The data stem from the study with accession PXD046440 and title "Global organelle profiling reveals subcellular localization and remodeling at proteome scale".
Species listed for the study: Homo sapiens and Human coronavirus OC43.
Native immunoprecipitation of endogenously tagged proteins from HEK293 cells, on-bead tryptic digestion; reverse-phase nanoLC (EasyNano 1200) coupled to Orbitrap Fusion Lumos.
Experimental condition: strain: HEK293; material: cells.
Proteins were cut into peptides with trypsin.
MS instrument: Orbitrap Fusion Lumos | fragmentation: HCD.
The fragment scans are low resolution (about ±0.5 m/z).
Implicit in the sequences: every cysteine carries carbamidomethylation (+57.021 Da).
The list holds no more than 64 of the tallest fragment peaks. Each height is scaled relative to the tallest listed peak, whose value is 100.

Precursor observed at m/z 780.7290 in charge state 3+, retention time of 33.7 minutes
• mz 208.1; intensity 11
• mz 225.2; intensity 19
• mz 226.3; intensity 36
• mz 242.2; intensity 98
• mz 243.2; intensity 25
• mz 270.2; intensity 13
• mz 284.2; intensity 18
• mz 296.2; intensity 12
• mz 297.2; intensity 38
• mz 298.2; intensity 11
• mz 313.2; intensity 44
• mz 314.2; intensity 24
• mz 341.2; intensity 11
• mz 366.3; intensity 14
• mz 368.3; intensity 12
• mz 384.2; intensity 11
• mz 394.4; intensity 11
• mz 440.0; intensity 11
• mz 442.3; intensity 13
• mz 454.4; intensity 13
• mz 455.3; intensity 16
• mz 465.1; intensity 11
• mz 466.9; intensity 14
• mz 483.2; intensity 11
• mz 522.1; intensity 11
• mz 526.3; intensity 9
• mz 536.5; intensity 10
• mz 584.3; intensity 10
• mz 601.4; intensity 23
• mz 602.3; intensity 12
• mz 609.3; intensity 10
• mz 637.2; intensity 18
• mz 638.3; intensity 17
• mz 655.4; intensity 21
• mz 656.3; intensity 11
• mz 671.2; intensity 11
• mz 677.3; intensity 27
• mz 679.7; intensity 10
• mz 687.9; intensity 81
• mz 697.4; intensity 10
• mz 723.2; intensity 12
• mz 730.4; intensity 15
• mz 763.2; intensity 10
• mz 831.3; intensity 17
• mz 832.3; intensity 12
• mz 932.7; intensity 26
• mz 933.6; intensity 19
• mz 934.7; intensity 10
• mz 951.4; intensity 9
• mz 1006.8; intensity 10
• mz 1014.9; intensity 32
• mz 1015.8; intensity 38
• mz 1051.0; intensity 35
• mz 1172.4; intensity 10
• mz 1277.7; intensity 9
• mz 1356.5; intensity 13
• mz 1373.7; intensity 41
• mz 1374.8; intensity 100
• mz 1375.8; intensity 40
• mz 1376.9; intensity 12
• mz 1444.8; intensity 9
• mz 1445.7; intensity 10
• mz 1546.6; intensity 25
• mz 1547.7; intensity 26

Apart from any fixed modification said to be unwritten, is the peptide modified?
Modifications to report: none.

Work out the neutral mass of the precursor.
Neutral mass = 3 × (m/z − 1.00728) = 2339.165 Da.

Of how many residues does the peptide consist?
Its length is 22 residues.

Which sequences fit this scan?
1. LQAPQASVTAPSEQTTEFGIHK: 0.99

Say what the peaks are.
{"225.2": "b2-NH3", "242.2": "b2", "284.2": "y2", "296.2": "b3-NH3", "313.2": "b3", "454.4": "y4", "466.9": "y8++", "584.3": "y5-NH3", "601.4": "y5", "609.3": "b6", "723.2": "y13++", "730.4": "y6", "932.7": "y8", "933.6": "y8 M+1", "1014.9": "y19++", "1373.7": "y12", "1444.8": "y13", "1445.7": "y13 M+1"}

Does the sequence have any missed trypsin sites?
Zero missed sites.

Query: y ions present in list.
y2, y4, y5, y6, y8, y12, y13 and y19.